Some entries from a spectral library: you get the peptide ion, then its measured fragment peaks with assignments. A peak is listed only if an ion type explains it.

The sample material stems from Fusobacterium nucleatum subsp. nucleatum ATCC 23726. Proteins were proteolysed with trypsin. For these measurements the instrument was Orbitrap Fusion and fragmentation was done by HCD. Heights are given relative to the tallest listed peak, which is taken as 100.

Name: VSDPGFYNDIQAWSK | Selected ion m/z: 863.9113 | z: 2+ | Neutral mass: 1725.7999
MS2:
147.113: 100 = y1+, 234.145: 91 = y2+, 1124.538: 90 = y9+, 491.262: 71 = y4+, 420.225: 71 = y3+, 961.476: 70 = y8+, 302.151: 62 = int. PGF, 694.285: 47 = int. PGFYND, 159.092: 46 = immonium W, 619.321: 45 = y5+,
270.109: 41 = int. DPG, 732.405: 41 = y6+, 1328.631: 39 = y11+, 602.293: 38 = y5-NH3+, 713.346: 38 = y12++, 847.433: 35 = y7+
Reliability: high, 99%

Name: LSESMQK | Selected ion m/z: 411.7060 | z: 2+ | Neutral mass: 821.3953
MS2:
129.102: 100 = y1-H2O+, 147.113: 64 = y1+, 258.145: 58 = y2-NH3+, 130.086: 52 = y1-NH3+, 257.161: 29 = y2-H2O+, 173.129: 28 = a2+, 102.055: 27 = immonium E, 709.319: 26 = y6+, 275.172: 25 = y2+, 493.245: 23 = y4+,
201.124: 17 = b2+, 101.071: 16 = immonium Q, 104.053: 16 = immonium M, 406.212: 13 = y3+
Reliability: high, 99%